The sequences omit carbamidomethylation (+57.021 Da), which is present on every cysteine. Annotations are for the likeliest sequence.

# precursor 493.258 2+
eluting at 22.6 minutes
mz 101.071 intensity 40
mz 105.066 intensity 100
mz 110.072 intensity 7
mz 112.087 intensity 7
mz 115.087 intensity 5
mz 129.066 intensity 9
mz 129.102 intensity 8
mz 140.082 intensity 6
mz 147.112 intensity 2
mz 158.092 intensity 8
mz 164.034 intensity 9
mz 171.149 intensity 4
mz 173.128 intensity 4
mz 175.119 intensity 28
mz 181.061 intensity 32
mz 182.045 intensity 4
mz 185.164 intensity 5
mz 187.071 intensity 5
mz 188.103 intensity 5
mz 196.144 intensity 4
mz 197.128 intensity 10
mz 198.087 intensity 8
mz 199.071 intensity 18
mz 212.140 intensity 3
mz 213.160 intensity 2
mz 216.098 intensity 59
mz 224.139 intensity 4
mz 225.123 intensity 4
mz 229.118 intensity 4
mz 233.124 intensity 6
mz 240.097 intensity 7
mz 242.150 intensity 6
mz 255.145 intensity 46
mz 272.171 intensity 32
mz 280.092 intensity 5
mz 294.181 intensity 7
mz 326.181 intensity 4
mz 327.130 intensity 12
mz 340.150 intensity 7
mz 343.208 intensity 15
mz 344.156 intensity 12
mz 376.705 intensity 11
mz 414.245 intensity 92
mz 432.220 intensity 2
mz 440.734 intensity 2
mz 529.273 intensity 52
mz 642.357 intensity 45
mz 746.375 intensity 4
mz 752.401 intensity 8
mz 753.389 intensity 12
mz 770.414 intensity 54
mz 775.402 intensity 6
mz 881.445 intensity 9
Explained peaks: y1 (175.119), y2 (272.171), y3 (343.208), y4 (414.245), y5 (529.273), y6 (642.357), y7 (770.414), b2 (216.098), b3 (344.156), y1-NH3 (158.092), y2-NH3 (255.145), y3-NH3 (326.181), y7-H2O (752.401), y7-NH3 (753.389), y7-H2O++ (376.705), y8-NH3 (881.445), y8-H2O++ (440.734), b2-H2O (198.087), b2-NH3 (199.071), b3-NH3 (327.130), a2 (188.103), internal DA (187.071), internal LD (229.118), internal QL (242.150), Imm-Q (101.071), Imm-R-NH3 (112.087)
ID: SQQLDAAPR - very high, 99%
Modifications: none
Bonds covered: 7 of 8
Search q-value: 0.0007
Precursor neutral mass: 984.501 Da
Order taken from the database: S1-Q2

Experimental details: Organism of origin: Synechococcus elongatus PCC 7942 = FACHB-805. Sample details: strain: PCC 7942; material: isolated thylakoid membranes; genotype: wild type; medium: BG11; treatment: growth light (40 µmol photons m-2 s-1); time: 14 days. Digested with trypsin. MS instrument: Q Exactive.